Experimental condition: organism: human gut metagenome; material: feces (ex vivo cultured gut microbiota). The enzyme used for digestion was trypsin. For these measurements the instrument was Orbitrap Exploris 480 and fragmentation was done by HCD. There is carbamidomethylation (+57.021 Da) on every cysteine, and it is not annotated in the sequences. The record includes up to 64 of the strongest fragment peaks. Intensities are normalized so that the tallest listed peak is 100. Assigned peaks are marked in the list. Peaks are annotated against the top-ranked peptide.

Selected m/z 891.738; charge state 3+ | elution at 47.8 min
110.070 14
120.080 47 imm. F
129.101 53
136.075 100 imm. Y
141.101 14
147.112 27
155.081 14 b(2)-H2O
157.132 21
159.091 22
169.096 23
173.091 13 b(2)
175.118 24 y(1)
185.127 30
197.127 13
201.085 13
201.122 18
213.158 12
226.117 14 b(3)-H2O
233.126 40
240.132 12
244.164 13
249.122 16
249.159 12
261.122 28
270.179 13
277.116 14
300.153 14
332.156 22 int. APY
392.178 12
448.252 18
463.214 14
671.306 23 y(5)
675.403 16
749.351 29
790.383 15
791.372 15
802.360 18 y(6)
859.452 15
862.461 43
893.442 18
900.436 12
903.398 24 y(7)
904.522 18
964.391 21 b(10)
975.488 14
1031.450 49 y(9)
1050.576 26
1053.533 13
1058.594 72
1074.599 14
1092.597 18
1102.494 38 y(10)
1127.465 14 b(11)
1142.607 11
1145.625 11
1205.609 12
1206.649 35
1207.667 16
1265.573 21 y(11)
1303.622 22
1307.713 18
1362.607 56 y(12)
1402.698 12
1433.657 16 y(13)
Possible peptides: {"ATASESAAM[Oxidation]QYIAPYAGATMGEYFR": 0.99}
Mods: oxidation on M9; Chemical formula: C117H173N29O39S2; Monoisotopic mass: 2672.1887 Da; Intensity explained: 35%; Cleavages seen: 12 of 24; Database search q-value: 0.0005; Order not shown by the fragments: A1-T2, A3-Q10, G17-A18, G21-F24